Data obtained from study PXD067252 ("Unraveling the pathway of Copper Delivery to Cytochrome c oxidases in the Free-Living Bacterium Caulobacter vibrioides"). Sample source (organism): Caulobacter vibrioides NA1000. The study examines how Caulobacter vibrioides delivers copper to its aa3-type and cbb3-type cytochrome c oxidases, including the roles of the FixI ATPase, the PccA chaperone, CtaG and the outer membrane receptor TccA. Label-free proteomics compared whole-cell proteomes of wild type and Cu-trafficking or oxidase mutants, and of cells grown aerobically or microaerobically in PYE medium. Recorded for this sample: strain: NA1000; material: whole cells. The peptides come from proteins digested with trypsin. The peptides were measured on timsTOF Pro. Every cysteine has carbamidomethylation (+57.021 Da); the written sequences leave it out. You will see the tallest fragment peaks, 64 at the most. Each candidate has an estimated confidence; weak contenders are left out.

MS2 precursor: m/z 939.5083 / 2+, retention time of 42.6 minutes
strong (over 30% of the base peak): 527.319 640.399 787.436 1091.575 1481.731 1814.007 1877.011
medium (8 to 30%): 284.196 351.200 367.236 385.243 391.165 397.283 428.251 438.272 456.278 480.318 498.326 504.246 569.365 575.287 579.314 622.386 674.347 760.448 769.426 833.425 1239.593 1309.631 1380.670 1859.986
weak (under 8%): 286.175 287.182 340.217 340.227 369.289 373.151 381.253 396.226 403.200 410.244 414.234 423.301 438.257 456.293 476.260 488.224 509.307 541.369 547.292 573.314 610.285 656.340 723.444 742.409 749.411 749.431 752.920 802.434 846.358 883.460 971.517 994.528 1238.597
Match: IVAITAAM[Oxidation]PSGTGLDLFGK - secure, 99%
PTMs: oxidation on M8
Chemical formula: C84H140N20O26S
Precursor error: +2.8 ppm
Backbone bonds with an ion: 12 of 18
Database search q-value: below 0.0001
From protein: 1-deoxy-D-xylulose-5-phosphate synthase (dxs, B8GXC4)
Order taken from the database: I1-V2, G11-T12, G13-L14, D15-L16, F17-K19
Ion assignments:
1091.575 → y11
787.436 → b8
640.399 → b7
1481.731 → y15
498.326 → b5
284.196 → b3
385.243 → int. VAIT
569.365 → b6
579.314 → y5
769.426 → b8-H2O
397.283 → b4
480.318 → b5-H2O
351.200 → y3
1380.670 → y14
622.386 → b7-H2O
1309.631 → y13
833.425 → y17(2+)
1239.593 → y12 iso1
391.165 → int. TAAM[Oxidation]
1238.597 → y12
749.411 → y7
971.517 → b10
286.175 → int. AIT
994.528 → y10
541.369 → a6